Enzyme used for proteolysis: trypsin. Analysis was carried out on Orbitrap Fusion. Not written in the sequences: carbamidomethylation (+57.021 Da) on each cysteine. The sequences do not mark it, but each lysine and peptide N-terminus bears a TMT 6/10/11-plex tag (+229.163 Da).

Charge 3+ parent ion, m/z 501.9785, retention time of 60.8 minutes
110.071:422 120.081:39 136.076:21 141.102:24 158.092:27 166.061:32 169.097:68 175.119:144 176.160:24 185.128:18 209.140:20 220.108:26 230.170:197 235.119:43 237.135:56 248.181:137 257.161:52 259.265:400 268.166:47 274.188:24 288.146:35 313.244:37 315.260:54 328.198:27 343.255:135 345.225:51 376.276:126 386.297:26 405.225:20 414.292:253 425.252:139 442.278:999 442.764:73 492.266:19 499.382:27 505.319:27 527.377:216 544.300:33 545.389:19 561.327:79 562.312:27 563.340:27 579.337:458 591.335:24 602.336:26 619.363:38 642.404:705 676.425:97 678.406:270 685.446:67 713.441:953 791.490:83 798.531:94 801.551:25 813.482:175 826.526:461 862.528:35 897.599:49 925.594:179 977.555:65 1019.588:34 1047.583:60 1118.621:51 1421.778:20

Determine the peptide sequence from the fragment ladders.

Precursor m/z 501.9785, charge 3+, neutral mass 1502.914 Da.

The y ions, taken from the C-terminus, build up from water plus a proton (19.018):
y1 175.119: +156.101 = R
y2 274.188: +99.069 = V
y3 345.225: +71.037 = A
y4 442.278: +97.053 = P
y5 579.337: +137.059 = H
y6 678.406: +99.069 = V
y7 791.490: +113.084 = L/I
y8 862.528: +71.038 = A
y9 977.555: +115.027 = possibly D
Gap between the last y ion and the whole peptide (MH+): 526.37 = a stretch that the mass alone does not identify

Beginning at a proton (1.007), read the b ions from the N-terminus:
b1 343.255: +342.248 = L/I with the terminal +229.16
b2 414.292: +71.037 = A
b3 527.377: +113.085 = L/I
b4 642.404: +115.027 = possibly D
b5 713.441: +71.037 = A
b6 826.526: +113.085 = L/I
b7 925.594: +99.068 = V

Combined: LAL[gap 115.027]ALVHPAVR. These steps give only the mass of each gap. Any L could be I.

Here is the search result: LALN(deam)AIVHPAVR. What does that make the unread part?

The gap of 115.027 is N(deam), calculated 115.027.
Total: 1502.914 Da calculated, 1502.914 Da from the precursor.

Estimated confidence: very high
Interpreted peaks:
| m/z | ion |
|---|---|
| 110.071 | imm(H) |
| 141.102 | int(PA-CO) |
| 158.092 | y(1)-NH3 |
| 169.097 | int(PA) |
| 175.119 | y(1) |
| 185.128 | int(AL) |
| 209.140 | int(VH-CO) |
| 230.170 | cleaved tag |
| 235.119 | int(HP) |
| 237.135 | int(VH) |
| 257.161 | y(2)-NH3 |
| 268.166 | int(PAV) |
| 274.188 | y(2) |
| 315.260 | a(1) |
| 328.198 | y(3)-NH3 |
| 343.255 | b(1) |
| 345.225 | y(3) |
| 386.297 | a(2) |
| 405.225 | int(VHPA) |
| 414.292 | b(2) |
| 425.252 | y(4)-NH3 |
| 442.278 | y(4) |
| 499.382 | a(3) |
| 527.377 | b(3) |
| 562.312 | y(5)-NH3 |
| 579.337 | y(5) |
| 642.404 | b(4) |
| 678.406 | y(6) |
| 685.446 | a(5) |
| 713.441 | b(5) |
| 791.490 | y(7) |
| 798.531 | a(6) |
| 826.526 | b(6) |
| 862.528 | y(8) |
| 897.599 | a(7) |
| 925.594 | b(7) |
| 977.555 | y(9) |